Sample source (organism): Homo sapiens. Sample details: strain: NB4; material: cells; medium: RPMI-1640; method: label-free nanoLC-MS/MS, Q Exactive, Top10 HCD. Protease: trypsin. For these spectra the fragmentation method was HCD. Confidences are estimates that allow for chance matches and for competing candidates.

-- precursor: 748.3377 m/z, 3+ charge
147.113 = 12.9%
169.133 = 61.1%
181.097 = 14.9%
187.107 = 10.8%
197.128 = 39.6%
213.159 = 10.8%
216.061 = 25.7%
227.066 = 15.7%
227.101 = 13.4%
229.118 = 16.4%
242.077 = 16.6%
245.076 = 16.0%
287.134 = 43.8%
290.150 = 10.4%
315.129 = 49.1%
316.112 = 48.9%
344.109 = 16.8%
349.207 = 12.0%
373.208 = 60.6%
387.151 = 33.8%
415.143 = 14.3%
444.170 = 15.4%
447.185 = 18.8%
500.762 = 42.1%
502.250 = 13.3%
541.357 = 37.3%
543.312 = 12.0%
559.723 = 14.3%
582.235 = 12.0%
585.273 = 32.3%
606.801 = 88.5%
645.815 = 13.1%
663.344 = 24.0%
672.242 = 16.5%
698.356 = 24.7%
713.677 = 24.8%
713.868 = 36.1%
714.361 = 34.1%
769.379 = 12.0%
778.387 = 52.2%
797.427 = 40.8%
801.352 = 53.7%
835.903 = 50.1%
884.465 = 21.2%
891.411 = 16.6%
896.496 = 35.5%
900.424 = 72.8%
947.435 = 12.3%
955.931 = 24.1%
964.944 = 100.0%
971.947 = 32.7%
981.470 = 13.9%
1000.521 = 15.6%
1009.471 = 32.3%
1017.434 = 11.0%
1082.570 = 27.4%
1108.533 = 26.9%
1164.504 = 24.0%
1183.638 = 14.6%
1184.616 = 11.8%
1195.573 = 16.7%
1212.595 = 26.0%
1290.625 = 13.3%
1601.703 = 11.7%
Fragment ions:
541.36 → y4+
1000.52 → y8+
500.76 → y8++
1212.60 → y10+
606.80 → y10++
663.34 → y11++
713.87 → y12++
778.39 → y13++
835.90 → y14++
900.42 → y15++
964.94 → y16++
216.06 → b2+
315.13 → b3+
444.17 → b4+
1195.57 → y10-NH3+
769.38 → y13-H2O++
891.41 → y15-H2O++
955.93 → y16-H2O++
287.13 → a3+
227.07 → int(ED-H2O)
229.12 → int(VE)
245.08 → int(ED)
672.24 → int(PDSEQD)
Candidates:
  [Carbamyl]-GDVEEDETIPDSEQDIRPR: 99%
Modified residues: carbamylation on the N-terminus
Elemental formula: C90H143N27O40
Theoretical neutral mass: 2241.9986 Da
Error: -3.2 ppm
Explained intensity: 46%
Source protein: Transportin-1 (TNPO1, Q92973)
Measured neutral mass: 2241.991 Da